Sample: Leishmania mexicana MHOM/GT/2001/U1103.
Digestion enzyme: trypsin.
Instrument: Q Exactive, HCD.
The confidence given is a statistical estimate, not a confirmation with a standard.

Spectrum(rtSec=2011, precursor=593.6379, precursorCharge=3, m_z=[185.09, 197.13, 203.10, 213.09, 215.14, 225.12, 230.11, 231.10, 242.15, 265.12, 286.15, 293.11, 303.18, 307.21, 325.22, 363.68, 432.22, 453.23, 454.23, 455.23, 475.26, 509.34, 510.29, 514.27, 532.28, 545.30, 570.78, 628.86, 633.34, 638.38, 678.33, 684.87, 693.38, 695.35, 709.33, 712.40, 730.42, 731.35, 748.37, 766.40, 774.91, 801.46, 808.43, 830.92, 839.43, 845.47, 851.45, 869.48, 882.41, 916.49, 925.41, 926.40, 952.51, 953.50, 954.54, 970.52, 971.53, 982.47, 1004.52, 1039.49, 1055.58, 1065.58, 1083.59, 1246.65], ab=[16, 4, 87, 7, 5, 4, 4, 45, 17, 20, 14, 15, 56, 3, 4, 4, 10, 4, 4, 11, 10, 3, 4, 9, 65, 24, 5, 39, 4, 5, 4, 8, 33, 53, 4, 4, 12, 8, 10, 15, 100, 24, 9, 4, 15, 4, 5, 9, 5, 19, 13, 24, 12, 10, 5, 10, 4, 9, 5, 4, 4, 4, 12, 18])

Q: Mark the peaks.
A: 303.18 = y2, 432.22 = y3, 545.30 = y4, 730.42 = y6, 801.46 = y7, 916.49 = y8, 628.86 = y11²⁺, 693.38 = y12²⁺, 774.91 = y13²⁺, 839.43 = y14²⁺, 231.10 = b2, 286.15 = y2-NH3, 712.40 = y6-H2O, 684.87 = y12-NH3²⁺, 766.40 = y13-NH3²⁺, 830.92 = y14-NH3²⁺, 213.09 = b2-H2O, 203.10 = a2, 265.12 = int(EY-CO), 293.11 = int(EY)

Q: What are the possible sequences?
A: TEYEALRDAGKLEQR
Estimated probability: 99%
Alternatives: none

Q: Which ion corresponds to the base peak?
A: The ion y13²⁺ accounts for m/z 774.91: the last 13 residues (YEALRDAGKLEQR), charge 2+.

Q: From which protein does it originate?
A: Putative 60S ribosomal protein L10 (LMXM_04_0750, E9AK58), residues 179 to 193.